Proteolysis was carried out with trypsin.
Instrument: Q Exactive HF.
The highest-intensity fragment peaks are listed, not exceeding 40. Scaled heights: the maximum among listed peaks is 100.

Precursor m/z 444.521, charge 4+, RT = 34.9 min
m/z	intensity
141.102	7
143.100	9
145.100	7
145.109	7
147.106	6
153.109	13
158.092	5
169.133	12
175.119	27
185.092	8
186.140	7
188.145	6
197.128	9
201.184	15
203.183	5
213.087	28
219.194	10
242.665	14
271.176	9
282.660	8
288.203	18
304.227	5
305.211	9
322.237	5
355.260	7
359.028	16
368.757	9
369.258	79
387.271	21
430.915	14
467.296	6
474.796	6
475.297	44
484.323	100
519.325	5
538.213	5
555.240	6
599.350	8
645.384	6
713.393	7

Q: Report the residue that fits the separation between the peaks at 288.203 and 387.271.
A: The gap amounts to 99.068; the matching residue is valine (V) at residue mass 99.068.

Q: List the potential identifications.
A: (itraq8)-K(itraq8)PDLNDPVLR (prob. 99%)

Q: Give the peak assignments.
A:
y4: 484.323
b1^2+: 369.258
b3^2+: 475.297
internal-PD: 213.087
y1: 175.119
y3: 387.271
y2: 288.203
y4^2+: 242.665
internal-PV-28: 169.133
internal-PV: 197.128
cleaved tag: 305.211
y2-17: 271.176
internal-PD-28: 185.092
y5: 599.350
y6: 713.393
y4-17: 467.296
internal-PDLND: 555.240
y1-17: 158.092